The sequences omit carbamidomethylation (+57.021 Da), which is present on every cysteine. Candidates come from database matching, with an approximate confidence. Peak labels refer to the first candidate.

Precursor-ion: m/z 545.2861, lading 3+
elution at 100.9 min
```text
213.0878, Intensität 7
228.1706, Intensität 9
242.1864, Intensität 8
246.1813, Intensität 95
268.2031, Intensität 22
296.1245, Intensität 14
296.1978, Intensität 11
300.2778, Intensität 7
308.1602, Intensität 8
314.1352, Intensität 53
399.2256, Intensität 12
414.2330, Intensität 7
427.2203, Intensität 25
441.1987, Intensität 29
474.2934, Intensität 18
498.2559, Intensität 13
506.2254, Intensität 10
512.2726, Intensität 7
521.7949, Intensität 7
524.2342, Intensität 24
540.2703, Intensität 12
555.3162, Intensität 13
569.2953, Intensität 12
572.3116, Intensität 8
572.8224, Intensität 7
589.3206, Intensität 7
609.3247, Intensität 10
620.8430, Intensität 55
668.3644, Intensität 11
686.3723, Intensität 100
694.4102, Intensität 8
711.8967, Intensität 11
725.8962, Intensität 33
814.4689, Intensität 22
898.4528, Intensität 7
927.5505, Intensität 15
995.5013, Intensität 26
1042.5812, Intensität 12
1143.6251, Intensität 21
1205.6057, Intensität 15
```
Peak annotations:
- y2, 246.1813
- y4, 474.2934
- y5, 589.3206
- y6, 686.3723
- y7, 814.4689
- y8, 927.5505
- y9, 1042.5812
- y9^2, 521.7949
- y10, 1143.6251
- y10^2, 572.3116
- y11^2, 620.8430
- y11^3, 414.2330
- y2-H2O, 228.1706
- y6-H2O, 668.3644
- y7-NH3^2, 399.2256
- y13-H3PO4^2, 711.8967
- b3-H3PO4, 296.1978
- b6-H3PO4, 609.3247
- int(PD), 213.0878
- int(LK), 242.1864
- int(PTD-H2O), 296.1245
- int(PTD), 314.1352
- int(LPTD), 427.2203
- int(PDLD), 441.1987
- int(PDLDV), 540.2703
- int(PTDLK), 555.3162
ID: LS[Phospho]LPTDLKPDLDVK - 0.99
Chemical formula: C70H121N16O26P; Theoretical neutral mass: 1632.8376 Da; Error: -0.7 ppm; Share of listed intensity explained: 75%; Source protein: Syntaxin-binding protein 5 (STXBP5, Q5T5C0); Residues: 758-771

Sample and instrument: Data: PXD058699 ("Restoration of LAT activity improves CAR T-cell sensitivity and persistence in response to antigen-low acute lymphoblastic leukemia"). The sample was sourced from Homo sapiens. Experimental condition: strain: Jurkat (CD22BBz CAR clone) co-incubated with NALM6; material: cells; time: 15 min co-incubation; extract: phosphopeptides (TiO2 and Fe-NTA enrichment); fraction: high pH fraction 5. Digestion was done with trypsin. The instrument was Q Exactive HF-X, and the fragmentation method was HCD.